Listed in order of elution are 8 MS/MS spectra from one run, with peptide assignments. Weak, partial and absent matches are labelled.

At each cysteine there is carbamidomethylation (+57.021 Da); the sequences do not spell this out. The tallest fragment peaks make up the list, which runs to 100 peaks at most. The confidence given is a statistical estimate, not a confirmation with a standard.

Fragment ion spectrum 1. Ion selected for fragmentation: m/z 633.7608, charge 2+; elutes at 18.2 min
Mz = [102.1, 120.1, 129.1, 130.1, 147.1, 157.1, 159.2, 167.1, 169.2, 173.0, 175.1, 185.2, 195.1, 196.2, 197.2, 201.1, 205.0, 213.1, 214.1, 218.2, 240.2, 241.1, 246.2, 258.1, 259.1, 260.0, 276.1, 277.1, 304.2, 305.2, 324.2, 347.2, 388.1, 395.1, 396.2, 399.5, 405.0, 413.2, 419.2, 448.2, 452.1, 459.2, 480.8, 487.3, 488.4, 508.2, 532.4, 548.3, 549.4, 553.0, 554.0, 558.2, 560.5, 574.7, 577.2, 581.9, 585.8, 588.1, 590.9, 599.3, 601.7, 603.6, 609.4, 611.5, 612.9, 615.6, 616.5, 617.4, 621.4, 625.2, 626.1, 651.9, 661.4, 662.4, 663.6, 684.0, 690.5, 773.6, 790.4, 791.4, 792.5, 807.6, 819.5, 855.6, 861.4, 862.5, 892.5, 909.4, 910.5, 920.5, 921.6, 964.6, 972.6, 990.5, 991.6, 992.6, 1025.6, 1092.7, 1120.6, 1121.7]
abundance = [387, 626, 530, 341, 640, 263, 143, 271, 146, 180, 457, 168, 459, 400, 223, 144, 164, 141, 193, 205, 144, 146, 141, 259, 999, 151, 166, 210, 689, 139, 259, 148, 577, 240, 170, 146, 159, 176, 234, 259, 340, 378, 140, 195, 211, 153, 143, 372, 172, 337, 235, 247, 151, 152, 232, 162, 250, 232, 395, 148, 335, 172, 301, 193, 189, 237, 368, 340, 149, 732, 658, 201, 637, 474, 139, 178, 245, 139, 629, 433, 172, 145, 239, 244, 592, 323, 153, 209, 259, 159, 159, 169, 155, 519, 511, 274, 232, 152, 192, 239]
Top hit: EM(ox)EAELEDER
Confidence: high, 99%
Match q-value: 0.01; Precursor neutral mass: 1265.507 Da
Peak labels: 102.1 is a1; 157.1 is y1-H2O; 175.1 is y1; 259.1 is b2-H2O; 277.1 is b2; 304.2 is y2; 388.1 is b3-H2O; 419.2 is y3; 459.2 is b4-H2O; 548.3 is y4; 549.4 is y4+i; 625.2 is precursor-H2O^2; 661.4 is y5; 790.4 is y6; 861.4 is y7; 862.5 is y7+i; 990.5 is y8

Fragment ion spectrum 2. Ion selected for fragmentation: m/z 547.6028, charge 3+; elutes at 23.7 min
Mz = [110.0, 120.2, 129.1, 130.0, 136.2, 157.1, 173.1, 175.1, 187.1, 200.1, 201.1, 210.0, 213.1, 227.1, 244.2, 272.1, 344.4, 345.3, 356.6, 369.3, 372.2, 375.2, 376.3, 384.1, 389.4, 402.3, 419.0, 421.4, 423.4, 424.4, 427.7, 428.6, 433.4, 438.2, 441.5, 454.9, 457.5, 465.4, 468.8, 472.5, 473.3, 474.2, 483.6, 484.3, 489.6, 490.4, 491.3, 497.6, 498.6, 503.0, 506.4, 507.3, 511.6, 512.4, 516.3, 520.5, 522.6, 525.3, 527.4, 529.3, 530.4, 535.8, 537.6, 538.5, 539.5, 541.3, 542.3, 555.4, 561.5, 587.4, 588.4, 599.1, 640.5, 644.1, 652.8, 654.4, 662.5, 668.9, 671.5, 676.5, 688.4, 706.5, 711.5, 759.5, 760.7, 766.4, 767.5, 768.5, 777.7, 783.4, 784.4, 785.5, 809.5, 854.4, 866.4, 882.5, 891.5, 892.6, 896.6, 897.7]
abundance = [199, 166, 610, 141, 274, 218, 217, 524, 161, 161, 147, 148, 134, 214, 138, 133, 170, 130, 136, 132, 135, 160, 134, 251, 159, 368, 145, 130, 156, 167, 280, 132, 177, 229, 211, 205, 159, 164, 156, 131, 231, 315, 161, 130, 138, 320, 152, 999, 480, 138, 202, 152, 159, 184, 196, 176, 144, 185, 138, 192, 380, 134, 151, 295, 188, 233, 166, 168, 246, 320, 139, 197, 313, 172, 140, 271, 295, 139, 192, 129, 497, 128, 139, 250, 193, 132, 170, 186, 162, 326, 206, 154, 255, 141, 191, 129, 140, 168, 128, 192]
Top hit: GSCHIGGNVATNAGGLR
Confidence: fairly high, 95%
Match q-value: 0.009; Precursor neutral mass: 1639.787 Da
Peak labels: 175.1 is y1; 345.3 is y3; 402.3 is y4; 473.3 is y5; 587.4 is y6; 588.4 is y6+i; 688.4 is y7; 759.5 is y8; 783.4 is b8; 784.4 is b8+i; 882.5 is b9

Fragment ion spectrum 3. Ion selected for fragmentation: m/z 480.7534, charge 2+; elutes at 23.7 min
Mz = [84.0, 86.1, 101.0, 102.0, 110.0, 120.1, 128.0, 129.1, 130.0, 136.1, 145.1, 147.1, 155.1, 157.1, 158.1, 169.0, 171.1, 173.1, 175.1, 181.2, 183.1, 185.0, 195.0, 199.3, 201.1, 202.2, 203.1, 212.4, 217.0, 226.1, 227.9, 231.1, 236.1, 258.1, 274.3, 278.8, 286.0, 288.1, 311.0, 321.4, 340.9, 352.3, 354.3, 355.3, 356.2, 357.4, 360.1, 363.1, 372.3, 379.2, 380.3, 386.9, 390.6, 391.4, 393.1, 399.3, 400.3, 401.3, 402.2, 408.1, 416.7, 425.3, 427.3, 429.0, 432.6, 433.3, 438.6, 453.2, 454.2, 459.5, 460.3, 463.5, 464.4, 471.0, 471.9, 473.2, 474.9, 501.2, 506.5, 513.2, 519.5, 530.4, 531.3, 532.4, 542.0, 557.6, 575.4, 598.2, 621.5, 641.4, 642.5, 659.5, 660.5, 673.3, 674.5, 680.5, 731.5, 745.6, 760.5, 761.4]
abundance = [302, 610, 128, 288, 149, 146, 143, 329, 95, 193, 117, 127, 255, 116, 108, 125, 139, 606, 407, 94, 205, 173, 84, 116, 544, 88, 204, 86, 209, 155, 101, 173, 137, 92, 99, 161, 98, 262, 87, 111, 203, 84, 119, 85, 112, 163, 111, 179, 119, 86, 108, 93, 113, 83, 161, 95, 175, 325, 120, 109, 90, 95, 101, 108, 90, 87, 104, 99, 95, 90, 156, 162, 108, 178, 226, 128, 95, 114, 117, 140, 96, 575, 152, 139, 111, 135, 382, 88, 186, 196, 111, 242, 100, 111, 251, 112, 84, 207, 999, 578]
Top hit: AETEELIR
Confidence: fairly high, 90%
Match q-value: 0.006; Precursor neutral mass: 959.492 Da
Peak labels: 86.1 is immonium L/I; 157.1 is y1-H2O; 173.1 is a2; 175.1 is y1; 201.1 is b2; 288.1 is y2; 401.3 is y3; 402.2 is y3+i; 471.9 is precursor-H2O^2; 530.4 is y4; 531.3 is y4+i; 659.5 is y5; 660.5 is y5+i; 673.3 is b6; 760.5 is y6; 761.4 is y6+i

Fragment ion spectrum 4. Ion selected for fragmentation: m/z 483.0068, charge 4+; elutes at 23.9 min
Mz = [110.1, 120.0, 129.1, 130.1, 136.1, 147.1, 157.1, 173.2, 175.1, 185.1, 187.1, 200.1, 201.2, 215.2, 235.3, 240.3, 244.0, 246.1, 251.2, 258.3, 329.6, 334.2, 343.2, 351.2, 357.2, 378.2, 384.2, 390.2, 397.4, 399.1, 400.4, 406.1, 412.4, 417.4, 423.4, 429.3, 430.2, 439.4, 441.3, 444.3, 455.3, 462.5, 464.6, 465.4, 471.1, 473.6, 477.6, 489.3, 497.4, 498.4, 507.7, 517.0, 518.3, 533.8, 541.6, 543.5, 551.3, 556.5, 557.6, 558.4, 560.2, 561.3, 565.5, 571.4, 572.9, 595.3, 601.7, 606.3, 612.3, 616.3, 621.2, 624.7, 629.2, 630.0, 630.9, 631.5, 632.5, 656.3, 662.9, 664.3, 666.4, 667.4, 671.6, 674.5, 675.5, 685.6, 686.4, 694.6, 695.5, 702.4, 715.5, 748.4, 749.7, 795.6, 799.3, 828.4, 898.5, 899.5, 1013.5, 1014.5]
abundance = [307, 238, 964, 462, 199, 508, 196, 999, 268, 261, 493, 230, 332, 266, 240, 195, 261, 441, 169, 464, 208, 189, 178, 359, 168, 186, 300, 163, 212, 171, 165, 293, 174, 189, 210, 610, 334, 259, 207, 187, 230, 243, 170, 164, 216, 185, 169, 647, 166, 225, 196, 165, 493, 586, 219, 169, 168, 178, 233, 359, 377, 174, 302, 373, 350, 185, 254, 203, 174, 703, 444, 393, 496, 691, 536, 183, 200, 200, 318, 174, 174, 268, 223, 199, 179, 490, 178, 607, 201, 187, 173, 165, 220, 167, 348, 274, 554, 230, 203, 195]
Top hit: AKQTLENERGELANEVK
Confidence: high, 98%
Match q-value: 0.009; Precursor neutral mass: 1927.998 Da
Peak labels: 129.1 is y1-H2O; 147.1 is y1; 200.1 is b2; 215.2 is b4^2; 246.1 is y2; 357.2 is y3-H2O; 429.3 is b4; 489.3 is y4; 560.2 is y5; 561.3 is y5+i; 572.9 is y10^2; 629.2 is b11^2; 630.0 is y11^2; 656.3 is y6-NH3; 685.6 is b12^2; 694.6 is y12^2

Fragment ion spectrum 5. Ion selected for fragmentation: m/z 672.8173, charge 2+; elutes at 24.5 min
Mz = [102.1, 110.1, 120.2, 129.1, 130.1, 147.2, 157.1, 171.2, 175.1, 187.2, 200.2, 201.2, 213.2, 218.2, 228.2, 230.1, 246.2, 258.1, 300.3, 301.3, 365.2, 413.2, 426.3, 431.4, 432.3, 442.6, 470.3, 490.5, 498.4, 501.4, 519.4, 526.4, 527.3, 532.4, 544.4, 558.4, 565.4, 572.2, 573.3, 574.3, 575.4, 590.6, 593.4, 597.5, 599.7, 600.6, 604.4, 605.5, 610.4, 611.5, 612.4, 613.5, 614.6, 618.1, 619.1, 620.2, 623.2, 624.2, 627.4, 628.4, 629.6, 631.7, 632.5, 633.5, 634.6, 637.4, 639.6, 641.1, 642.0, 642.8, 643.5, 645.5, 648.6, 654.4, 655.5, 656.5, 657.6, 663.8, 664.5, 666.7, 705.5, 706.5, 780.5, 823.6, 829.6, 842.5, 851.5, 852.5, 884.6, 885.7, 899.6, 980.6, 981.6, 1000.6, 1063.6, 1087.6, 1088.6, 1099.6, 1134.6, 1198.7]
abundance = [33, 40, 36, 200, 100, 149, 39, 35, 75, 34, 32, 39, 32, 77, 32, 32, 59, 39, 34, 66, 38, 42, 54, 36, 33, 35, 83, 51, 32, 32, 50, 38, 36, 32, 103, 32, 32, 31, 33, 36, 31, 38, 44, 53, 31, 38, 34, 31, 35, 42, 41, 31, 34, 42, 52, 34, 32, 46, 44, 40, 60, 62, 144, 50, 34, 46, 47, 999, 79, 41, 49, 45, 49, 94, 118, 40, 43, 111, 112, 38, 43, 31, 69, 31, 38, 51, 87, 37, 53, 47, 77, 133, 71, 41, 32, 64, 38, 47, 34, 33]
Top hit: RPTDYFAEM(ox)AK
Confidence: medium, 80%
Precursor neutral mass: 1343.620 Da
Peak labels: 120.2 is immonium F; 129.1 is a1 or y1-H2O; 147.2 is y1; 200.2 is y2-H2O; 201.2 is y2-NH3; 218.2 is y2; 365.2 is y3; 470.3 is b4; 565.4 is y5; 663.8 is precursor-H2O^2; 780.5 is b6; 851.5 is b7; 852.5 is b7+i; 980.6 is b8; 981.6 is b8+i; 1198.7 is b10

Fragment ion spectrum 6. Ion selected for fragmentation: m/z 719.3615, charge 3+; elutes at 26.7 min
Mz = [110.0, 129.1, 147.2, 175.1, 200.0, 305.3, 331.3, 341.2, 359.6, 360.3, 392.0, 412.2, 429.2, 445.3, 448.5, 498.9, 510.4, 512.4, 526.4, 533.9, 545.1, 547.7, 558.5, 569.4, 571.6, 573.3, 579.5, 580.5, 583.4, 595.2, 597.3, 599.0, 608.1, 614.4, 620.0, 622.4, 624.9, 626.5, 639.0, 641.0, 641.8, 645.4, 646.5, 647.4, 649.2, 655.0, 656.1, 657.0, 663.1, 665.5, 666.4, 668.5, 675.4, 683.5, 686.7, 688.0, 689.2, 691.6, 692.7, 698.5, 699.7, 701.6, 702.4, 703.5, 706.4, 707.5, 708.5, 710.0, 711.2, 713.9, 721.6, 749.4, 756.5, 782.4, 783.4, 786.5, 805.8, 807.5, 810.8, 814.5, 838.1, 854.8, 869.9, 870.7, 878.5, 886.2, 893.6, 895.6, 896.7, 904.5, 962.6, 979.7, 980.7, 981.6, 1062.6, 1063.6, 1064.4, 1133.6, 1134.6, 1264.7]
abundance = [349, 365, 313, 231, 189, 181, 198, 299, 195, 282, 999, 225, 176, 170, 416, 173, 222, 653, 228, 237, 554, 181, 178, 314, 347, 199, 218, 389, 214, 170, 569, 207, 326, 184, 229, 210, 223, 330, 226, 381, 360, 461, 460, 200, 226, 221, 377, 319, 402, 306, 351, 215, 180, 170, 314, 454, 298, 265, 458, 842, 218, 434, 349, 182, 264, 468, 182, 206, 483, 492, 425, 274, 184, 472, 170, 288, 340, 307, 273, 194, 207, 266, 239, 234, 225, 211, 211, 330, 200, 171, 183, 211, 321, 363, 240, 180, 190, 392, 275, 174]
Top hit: M(ox)REIVHIQAGQCGNQIGTK
Confidence: fairly high, 85%
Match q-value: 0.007; Precursor neutral mass: 2155.063 Da
Peak labels: 110.0 is immonium H; 129.1 is y1-H2O; 147.2 is y1; 305.3 is y3; 392.0 is b6^2; 448.5 is b7^2; 512.4 is b8^2; 580.5 is b15^3; 645.4 is b5; 688.0 is y13^2; 756.5 is y14^2; 782.4 is b6; 783.4 is b6+i; 805.8 is y15^2 or b14^2; 869.9 is b15^2; 878.5 is b7-NH3; 895.6 is b7; 896.7 is b7+i; 1062.6 is y10; 1063.6 is y10+i; 1133.6 is y11; 1134.6 is y11+i

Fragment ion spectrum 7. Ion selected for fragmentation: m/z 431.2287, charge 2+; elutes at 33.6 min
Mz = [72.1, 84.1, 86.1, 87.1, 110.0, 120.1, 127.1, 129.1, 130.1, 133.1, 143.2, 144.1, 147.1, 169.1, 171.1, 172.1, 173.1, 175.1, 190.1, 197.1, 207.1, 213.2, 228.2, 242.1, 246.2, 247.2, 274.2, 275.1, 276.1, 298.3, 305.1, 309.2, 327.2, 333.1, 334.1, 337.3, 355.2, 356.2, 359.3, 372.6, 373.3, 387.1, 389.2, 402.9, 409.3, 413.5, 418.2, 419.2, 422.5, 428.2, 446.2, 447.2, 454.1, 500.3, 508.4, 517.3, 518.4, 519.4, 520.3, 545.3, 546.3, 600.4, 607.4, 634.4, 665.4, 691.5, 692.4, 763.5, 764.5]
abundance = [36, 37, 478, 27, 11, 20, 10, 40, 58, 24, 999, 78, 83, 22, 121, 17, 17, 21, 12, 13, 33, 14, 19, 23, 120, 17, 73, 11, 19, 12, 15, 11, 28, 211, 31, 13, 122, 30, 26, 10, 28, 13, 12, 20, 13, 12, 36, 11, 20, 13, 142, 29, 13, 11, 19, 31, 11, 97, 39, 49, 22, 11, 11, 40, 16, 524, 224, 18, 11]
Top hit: GLGDCLVK
Confidence: high, 98%
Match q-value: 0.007; Precursor neutral mass: 860.443 Da
Peak labels: 72.1 is immonium V; 86.1 is immonium L/I; 129.1 is y1-H2O; 130.1 is y1-NH3; 143.2 is a2; 147.1 is y1; 171.1 is b2; 246.2 is y2; 359.3 is y3; 402.9 is y7^2; 519.4 is y4; 520.3 is y4+i; 634.4 is y5; 691.5 is y6; 692.4 is y6+i

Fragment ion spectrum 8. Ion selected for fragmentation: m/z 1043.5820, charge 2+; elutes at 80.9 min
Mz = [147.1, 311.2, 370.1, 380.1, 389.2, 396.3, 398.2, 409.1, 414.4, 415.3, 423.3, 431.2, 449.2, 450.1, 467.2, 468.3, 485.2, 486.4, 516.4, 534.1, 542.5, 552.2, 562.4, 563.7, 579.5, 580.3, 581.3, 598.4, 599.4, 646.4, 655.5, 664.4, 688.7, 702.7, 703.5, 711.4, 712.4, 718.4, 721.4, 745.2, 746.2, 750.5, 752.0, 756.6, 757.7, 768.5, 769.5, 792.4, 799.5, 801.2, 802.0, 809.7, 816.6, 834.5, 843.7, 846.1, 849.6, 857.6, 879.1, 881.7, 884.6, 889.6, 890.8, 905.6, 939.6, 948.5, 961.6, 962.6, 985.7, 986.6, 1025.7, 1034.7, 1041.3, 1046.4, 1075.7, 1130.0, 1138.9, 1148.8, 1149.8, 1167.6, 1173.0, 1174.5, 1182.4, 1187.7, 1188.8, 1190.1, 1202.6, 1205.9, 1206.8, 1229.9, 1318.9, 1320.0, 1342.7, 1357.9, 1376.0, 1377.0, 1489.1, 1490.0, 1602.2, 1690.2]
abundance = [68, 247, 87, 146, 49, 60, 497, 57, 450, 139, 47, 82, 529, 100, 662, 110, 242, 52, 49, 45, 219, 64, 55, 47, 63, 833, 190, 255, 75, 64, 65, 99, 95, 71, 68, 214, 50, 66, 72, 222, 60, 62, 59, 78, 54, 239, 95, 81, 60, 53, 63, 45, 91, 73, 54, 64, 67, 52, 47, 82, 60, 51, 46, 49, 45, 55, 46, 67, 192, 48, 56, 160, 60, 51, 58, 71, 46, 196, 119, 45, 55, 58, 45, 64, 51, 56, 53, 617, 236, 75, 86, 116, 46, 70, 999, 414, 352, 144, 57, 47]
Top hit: KPVLCIGPTGTGKTLTISDK
Confidence: very low, 20%
Runners-up: KPVCLIGPTGTGKTLTISDK - very low, 15%
Precursor neutral mass: 2085.149 Da
Peak labels for the leading candidate: 147.1 is y1; 580.3 is b5-H2O; 598.4 is b5; 599.4 is b5+i; 688.7 is y14^2; 711.4 is b6; 712.4 is b6+i; 745.2 is y15^2; 750.5 is b7-H2O; 768.5 is b7; 769.5 is b7+i; 881.7 is y17^2; 905.6 is y8; 948.5 is b9-H2O; 962.6 is y9; 1034.7 is precursor-H2O^2; 1318.9 is y13; 1357.9 is y14-H2O; 1376.0 is y14; 1377.0 is y14+i; 1489.1 is y15; 1490.0 is y15+i

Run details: Cleaved with trypsin. MS used: Orbitrap Eclipse. Fragments were measured at unit resolution, so match them within 0.5 m/z.